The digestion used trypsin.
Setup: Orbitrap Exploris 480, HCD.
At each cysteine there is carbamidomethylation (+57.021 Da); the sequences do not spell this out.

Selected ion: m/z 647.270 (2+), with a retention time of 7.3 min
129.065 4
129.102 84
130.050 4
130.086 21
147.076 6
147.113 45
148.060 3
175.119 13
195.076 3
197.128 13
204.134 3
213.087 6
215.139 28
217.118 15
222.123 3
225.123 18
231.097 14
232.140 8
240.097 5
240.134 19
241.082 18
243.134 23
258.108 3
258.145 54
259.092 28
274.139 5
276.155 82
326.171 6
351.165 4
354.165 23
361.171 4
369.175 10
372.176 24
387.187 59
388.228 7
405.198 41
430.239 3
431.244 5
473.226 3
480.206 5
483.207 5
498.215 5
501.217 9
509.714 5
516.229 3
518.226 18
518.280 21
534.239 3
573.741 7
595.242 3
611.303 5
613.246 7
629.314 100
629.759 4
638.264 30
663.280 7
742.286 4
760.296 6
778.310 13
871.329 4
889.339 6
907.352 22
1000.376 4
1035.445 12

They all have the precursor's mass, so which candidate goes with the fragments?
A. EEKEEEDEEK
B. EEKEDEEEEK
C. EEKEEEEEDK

EEKEDEEEEK, option B.

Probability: 99%
Matched peaks: 129.102 (y1-H2O) | 130.086 (y1-NH3) | 147.113 (y1) | 231.097 (a2) | 241.082 (b2-H2O) | 258.145 (y2-H2O) | 259.092 (b2) | 276.155 (y2) | 369.175 (b3-H2O) | 387.187 (b3) | 405.198 (y3) | 498.215 (b4-H2O) | 509.714 (y8-NH3^2) | 516.229 (b4) | 518.226 (y8^2) | 534.239 (y4) | 573.741 (y9-H2O^2) | 613.246 (b5-H2O) | 638.264 (prec-H2O^2) | 663.280 (y5) | 742.286 (b6-H2O) | 760.296 (b6) | 778.310 (y6) | 871.329 (b7-H2O) | 889.339 (b7) | 907.352 (y7) | 1000.376 (b8-H2O) | 1035.445 (y8)